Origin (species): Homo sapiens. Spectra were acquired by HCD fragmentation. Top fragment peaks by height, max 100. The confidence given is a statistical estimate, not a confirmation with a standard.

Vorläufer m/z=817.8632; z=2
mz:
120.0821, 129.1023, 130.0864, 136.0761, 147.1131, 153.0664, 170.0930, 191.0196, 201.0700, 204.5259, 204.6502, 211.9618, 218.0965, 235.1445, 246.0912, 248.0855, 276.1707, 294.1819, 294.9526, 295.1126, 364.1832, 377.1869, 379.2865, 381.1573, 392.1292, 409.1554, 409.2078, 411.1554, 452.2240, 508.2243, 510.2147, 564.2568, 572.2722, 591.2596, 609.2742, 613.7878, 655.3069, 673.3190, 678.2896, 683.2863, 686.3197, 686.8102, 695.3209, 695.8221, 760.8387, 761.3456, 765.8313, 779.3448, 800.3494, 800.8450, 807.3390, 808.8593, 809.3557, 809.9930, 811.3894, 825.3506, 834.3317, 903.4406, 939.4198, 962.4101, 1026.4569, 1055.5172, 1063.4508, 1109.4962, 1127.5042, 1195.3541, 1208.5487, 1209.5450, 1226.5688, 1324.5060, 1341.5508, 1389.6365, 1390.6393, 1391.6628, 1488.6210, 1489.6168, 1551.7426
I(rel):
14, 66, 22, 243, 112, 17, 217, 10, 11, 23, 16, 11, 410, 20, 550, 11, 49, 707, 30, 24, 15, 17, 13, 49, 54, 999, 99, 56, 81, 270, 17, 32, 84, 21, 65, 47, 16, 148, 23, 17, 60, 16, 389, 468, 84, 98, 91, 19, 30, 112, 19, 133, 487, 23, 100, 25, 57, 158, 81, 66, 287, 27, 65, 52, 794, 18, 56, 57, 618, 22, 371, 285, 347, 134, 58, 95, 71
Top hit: NMYVTSEHTYDFK, high
Modifications: none; Precursor mass error: +2.2 ppm; Protein: Ribonucleoside-diphosphate reductase large subunit (RRM1, P23921); Position in protein: 452-464; Taxon: Homo sapiens
Matched peaks:
m/z 120.0821: F immonium
m/z 129.1023: y1-H2O
m/z 130.0864: y1-NH3
m/z 136.0761: Y immonium
m/z 147.1131: y1
m/z 218.0965: a2
m/z 246.0912: b2
m/z 276.1707: y2-H2O
m/z 294.1819: y2
m/z 295.1126: internal MY
m/z 381.1573: a3
m/z 392.1292: b3-NH3
m/z 409.1554: b3
m/z 409.2078: y3
m/z 508.2243: b4
m/z 564.2568: y9++
m/z 572.2722: y4
m/z 591.2596: b5-H2O
m/z 609.2742: b5
m/z 613.7878: y10++
m/z 655.3069: y5-H2O
m/z 673.3190: y5
m/z 678.2896: b6-H2O
m/z 686.3197: y11-H2O++
m/z 686.8102: y11-NH3++
m/z 695.3209: y11++
m/z 695.8221: y11++ 13C
m/z 760.8387: y12++
m/z 761.3456: y12++ 13C
m/z 807.3390: b7-H2O
m/z 808.8593: parent-H2O++
m/z 809.3557: parent-NH3++
m/z 825.3506: b7
m/z 939.4198: y7
m/z 962.4101: b8
m/z 1026.4569: y8
m/z 1063.4508: b9
m/z 1109.4962: y9-H2O
m/z 1127.5042: y9
m/z 1208.5487: y10-H2O
m/z 1209.5450: y10-NH3
m/z 1226.5688: y10
m/z 1324.5060: b11-NH3
m/z 1341.5508: b11
m/z 1389.6365: y11
m/z 1390.6393: y11 13C
m/z 1488.6210: b12
m/z 1489.6168: b12 13C